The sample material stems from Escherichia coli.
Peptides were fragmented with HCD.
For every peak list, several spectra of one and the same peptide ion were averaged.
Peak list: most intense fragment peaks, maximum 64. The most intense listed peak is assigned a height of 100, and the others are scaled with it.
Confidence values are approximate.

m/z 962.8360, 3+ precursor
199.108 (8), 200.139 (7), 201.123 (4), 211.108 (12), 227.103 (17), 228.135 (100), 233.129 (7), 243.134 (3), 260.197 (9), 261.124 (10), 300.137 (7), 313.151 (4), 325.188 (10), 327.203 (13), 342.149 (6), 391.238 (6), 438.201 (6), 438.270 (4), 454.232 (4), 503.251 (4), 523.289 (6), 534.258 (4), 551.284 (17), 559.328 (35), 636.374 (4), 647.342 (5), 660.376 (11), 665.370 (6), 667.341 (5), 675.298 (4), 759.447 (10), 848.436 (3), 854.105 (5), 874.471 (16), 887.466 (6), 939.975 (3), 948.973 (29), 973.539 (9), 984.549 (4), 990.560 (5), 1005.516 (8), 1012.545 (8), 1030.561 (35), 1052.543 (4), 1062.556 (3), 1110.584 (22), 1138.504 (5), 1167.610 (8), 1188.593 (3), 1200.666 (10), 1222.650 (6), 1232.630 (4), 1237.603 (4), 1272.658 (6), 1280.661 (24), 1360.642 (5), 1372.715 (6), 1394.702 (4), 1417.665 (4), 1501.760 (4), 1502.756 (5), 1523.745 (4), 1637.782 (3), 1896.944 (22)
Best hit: LNVPENPIIPYIEGDGIGVDVTPAMLK and a sodium ion in place of a proton (+21.982 Da), position not fixed by the fragments
Confidence in the match: secure, 99%
Protein: Isocitrate dehydrogenase [NADP] (icd, P08200) | Position in protein: 21-47 | Species: Escherichia coli
Marked peaks: 260.197 = y2, 391.238 = y3, 559.328 = y5, 660.376 = y6, 759.447 = y7, 874.471 = y8, 973.539 = y9, 1030.561 = y10, 1200.666 = y12, 1372.715 = y14, 1523.745 = y15, 1896.944 = y18, 948.973 = y18++, 1005.516 = y19++, 1110.584 = y21++, 1167.610 = y22++, 1280.661 = y24++, 854.105 = y24+++, 228.135 = b2, 327.203 = b3, 667.341 = b6, 990.560 = b9, 1012.545 = y10-H2O, 939.975 = y18-H2O++, 211.108 = b2-NH3, 200.139 = a2, 199.108 = int(TP), 201.123 = int(VT), 227.103 = int(PE), 233.129 = int(PY-CO), 261.124 = int(PY), 300.137 = int(PAM), 325.188 = int(NPI), 438.201 = int(PENP), 438.270 = int(NPII), 454.232 = int(ENPI), 551.284 = int(PENPI)